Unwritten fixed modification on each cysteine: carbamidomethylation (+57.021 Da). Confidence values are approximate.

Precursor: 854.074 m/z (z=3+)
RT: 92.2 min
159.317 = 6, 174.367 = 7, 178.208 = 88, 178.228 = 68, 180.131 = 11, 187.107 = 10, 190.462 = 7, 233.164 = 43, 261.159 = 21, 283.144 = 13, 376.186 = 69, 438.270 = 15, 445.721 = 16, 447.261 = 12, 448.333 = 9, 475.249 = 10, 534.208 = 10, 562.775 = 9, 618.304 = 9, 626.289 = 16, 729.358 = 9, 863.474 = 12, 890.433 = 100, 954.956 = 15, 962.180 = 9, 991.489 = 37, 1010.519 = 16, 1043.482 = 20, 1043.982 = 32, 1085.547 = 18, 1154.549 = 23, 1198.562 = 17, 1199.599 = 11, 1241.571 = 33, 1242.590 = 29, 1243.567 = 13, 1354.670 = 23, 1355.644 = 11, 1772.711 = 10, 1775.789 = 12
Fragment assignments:
ion	m/z
y7	890.433
y7++	445.721
y8 +T	991.489
y9 +Y	1154.549
y10 +S	1241.571
y11 +L	1354.670
y17++	1043.482
b2 +FI	261.159
b3 +D	376.186
b4 +V	475.249
y20-NH3++	1198.562
a2	233.164
a4	447.261
int LCEM	534.208
y17++ isotope	1043.982
Rank 1: FIDVPTLCEMLSYTPSSSK(gg)DR
How sure: probable
Formula: C110H174N28O38S2
Share of listed intensity explained: 52%
Backbone bonds with an ion: 8 of 20
Protein: Mannose-6-phosphate isomerase (MPI, P34949)
Location: 302-322
Protein's organism: Homo sapiens
Measured neutral mass: 2559.200 Da
Stretches of unproven order: F1-I2, P5-M10, P15-R21

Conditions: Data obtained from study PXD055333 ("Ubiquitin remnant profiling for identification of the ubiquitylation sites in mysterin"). Sample origin: Homo sapiens. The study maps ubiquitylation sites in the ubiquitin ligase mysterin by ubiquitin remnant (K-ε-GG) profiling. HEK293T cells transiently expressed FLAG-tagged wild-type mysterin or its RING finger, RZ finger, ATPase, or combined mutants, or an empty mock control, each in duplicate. Sample details: strain: HEK293T; material: cells; genotype: mysterin RING finger and RZ finger mutant (H4014N/H4509A) overexpression; extract: K-ε-GG ubiquitin remnant peptide enrichment. The enzyme used for digestion was trypsin. Fragmentation by HCD; spectra measured on Orbitrap Fusion Lumos.